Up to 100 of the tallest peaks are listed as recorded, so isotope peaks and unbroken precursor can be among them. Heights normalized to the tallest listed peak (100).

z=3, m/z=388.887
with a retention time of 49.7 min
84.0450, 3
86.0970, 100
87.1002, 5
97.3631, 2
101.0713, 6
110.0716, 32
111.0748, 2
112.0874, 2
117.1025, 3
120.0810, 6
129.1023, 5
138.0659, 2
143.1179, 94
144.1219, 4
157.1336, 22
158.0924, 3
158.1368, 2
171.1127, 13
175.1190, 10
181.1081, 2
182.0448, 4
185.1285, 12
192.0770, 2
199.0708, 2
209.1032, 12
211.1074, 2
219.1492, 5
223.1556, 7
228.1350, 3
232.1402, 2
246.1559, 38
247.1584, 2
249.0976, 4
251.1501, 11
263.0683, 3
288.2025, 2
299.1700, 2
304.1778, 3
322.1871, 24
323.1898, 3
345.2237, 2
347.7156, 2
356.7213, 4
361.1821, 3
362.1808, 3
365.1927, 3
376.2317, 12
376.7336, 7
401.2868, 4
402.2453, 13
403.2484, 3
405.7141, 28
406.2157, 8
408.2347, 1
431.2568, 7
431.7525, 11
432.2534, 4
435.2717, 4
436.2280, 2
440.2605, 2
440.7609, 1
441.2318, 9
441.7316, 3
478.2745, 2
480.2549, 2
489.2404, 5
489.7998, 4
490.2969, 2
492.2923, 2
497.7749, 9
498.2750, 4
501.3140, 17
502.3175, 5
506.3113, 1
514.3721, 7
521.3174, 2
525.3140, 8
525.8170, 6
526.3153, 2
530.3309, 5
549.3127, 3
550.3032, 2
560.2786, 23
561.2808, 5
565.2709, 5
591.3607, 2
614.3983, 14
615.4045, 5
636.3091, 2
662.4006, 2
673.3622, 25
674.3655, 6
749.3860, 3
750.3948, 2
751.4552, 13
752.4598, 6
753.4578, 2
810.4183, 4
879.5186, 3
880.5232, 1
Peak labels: 84.0450: imm(Q-NH3), 86.0970: imm(L/I), 87.1002: imm(L/I) M+1, 101.0713: imm(Q), 110.0716: imm(H), 111.0748: imm(H) M+1, 112.0874: imm(R-NH3), 143.1179: a2, 144.1219: a2 M+1, 158.0924: y1-NH3, 171.1127: b2, 175.1190: y1, 181.1081: internal-AH-CO, 209.1032: internal-AH, 223.1556: internal-HL-CO, 246.1559: y2, 247.1584: y2 M+1, 251.1501: internal-HL, 322.1871: internal-LAH, 323.1898: internal-LAH M+1, 361.1821: y3, 405.7141: y7(2+), 406.2157: y7(2+) M+1, 435.2717: internal-ILAH, 441.2318: y8(2+), 441.7316: y8(2+) M+1, 489.2404: y4, 492.2923: b5, 497.7749: y9(2+), 498.2750: y9(2+) M+1, 560.2786: y5, 561.2808: y5 M+1, 673.3622: y6, 674.3655: y6 M+1, 810.4183: y7
Top hit: GILAHLAQDAR
Confidence in the match: 0.99
PTMs: none; Species: Paracoccus denitrificans; Measured neutral mass: 1163.639 Da; Residues whose order the peaks leave open: G1-I2
Probable second peptide in the scan: LAVQHLVGLGR [z=3] - 185.1285: b2, 232.1402: y2, 345.2237: y3, 402.2453: y4, 501.3140: y5, 549.3127: b5, 614.3983: y6, 662.4006: b6, 751.4552: y7, 879.5186: y8

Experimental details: In terms of species, the sample is from Paracoccus denitrificans SD1. The study asks which enzymes let Paracoccus denitrificans grow on the PET monomer ethylene glycol. Label-free whole-cell proteomics compared cells grown on ethylene glycol with cells grown on glyoxylate, and also profiled laboratory-evolved strains grown on ethylene glycol. Experimental condition: material: cells. Digest: trypsin. Spectra were acquired by HCD fragmentation; the instrument was Orbitrap Exploris 480.